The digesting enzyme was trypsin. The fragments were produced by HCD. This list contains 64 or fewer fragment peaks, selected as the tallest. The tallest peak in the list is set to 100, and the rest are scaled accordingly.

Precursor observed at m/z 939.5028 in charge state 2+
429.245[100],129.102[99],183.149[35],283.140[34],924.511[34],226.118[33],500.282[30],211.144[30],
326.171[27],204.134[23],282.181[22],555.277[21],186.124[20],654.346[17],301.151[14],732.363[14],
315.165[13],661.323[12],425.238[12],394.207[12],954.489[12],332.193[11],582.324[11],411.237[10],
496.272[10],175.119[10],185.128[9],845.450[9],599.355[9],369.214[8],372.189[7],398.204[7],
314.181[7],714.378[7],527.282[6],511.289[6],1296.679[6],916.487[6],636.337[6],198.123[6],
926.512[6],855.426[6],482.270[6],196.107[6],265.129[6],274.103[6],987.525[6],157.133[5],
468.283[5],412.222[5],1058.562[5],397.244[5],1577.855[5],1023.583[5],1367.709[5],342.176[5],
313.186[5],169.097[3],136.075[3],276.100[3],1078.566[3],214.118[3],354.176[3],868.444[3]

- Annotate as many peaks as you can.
  129.102 → y1-H2O
186.124 → y2-H2O
204.134 → y2
274.103 → int(SGE)
282.181 → int(PLA)
283.140 → b3-H2O
301.151 → b3
314.181 → y3-H2O
315.165 → y3-NH3
326.171 → int(EVP)
332.193 → y3
354.176 → int(APQG)
369.214 → int(PLAS)
398.204 → b4
411.237 → y4-H2O
412.222 → y4-NH3
425.238 → int(VPLD)
429.245 → y4
500.282 → y5
511.289 → b5
555.277 → int(PLASGE)
582.324 → b6
599.355 → y6
714.378 → y7
855.426 → b9
924.511 → y9
954.489 → b10
1023.583 → y10
1296.679 → y13
1367.709 → y14
1577.855 → y16

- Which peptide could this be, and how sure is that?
  DGKPLASGEVPLDVAPQGK, 99%

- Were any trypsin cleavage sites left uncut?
  No site was missed.

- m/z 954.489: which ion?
  m/z 954.489 is identified as b10, representing the first 10 residues (DGKPLASGEV), charge 1+.